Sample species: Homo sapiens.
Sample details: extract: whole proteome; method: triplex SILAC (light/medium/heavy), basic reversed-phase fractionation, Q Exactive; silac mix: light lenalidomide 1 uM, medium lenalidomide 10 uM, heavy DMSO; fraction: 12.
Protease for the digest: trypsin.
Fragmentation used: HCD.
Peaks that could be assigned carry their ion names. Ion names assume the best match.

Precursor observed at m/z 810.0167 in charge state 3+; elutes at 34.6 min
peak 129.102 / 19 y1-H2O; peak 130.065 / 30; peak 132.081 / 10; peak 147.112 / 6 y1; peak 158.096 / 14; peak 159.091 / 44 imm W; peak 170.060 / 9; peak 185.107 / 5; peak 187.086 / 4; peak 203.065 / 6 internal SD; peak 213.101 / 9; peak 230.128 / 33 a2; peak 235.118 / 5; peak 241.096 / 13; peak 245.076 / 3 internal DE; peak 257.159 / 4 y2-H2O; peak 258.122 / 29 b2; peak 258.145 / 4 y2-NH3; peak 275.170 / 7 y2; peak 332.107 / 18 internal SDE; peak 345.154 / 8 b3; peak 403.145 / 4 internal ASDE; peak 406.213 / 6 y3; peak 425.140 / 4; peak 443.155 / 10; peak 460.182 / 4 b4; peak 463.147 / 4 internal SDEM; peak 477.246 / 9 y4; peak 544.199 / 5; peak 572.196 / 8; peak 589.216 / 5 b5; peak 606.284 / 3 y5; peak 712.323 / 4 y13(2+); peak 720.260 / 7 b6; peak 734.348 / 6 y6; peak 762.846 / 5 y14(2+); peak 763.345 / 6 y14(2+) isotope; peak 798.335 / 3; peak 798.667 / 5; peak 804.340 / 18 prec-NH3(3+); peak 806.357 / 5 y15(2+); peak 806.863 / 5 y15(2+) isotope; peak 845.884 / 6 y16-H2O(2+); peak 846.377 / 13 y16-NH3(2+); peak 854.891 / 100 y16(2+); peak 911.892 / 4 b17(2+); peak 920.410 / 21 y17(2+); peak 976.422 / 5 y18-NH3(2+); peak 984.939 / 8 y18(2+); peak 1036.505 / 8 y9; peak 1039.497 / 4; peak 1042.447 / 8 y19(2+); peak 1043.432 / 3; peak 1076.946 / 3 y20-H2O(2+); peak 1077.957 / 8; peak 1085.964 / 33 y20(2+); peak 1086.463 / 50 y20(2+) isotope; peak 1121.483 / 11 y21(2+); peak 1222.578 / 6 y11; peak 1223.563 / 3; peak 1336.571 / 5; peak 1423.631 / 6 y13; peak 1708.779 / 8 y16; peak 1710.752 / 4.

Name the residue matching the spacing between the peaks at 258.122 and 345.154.
It works out to 87.032, which fits serine (S) (residue mass 87.032).

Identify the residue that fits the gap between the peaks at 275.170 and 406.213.
With a residue mass of 131.040, methionine (M) matches the gap of 131.043.

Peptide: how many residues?
The peptide has 22 residues.

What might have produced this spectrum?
{"WASDEMPSTSNGESSKQEAMQK": "99%"}

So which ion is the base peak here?
The ion y16(2+) accounts for m/z 854.891: the last 16 residues (PSTSNGESSKQEAMQK), charge 2+.